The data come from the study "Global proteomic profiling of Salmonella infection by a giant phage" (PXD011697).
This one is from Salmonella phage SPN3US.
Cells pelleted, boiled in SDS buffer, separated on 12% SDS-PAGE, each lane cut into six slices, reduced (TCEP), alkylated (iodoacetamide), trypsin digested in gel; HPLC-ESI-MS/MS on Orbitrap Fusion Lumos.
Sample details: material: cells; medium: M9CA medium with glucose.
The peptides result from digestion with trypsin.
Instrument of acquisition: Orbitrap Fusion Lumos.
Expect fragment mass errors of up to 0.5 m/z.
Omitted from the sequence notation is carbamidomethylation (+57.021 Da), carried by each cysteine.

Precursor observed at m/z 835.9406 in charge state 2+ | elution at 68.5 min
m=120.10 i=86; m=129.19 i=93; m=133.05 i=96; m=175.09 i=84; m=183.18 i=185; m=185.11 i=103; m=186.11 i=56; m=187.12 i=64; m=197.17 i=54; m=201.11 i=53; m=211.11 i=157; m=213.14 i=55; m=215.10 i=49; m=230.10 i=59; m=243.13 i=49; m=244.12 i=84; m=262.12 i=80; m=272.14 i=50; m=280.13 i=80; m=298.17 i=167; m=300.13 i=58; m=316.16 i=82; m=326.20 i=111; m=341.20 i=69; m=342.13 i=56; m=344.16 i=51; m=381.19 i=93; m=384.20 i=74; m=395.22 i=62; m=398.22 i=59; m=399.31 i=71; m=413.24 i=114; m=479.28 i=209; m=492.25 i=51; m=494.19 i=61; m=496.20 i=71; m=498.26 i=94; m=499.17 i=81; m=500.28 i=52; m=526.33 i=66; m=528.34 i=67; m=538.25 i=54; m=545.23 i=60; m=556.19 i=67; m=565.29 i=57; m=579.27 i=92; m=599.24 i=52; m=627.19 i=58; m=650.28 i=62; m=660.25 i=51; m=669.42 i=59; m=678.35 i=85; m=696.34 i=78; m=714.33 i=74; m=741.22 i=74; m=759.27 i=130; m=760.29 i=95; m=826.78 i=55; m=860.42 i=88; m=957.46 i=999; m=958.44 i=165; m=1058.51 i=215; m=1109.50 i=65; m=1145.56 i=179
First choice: LSDPLSTPPLASGPYR 99%
Elemental formula: C75H119N19O24
Precursor error: -0.5 ppm
Precursor neutral mass: 1669.867 Da
Peaks accounted for: y1 175.09, y4 492.25, y5 579.27, y6 650.28, y8 860.42, y9 957.46, y9++ 479.28, y10 1058.51, y11 1145.56, y13++ 678.35, b2 201.11, b3 316.16, b4 413.24, b5 526.33, b7 714.33, b2-H2O 183.18, b3-H2O 298.17, b4-H2O 395.22, b7-H2O 696.34, a5 498.26, y9 isotope 958.44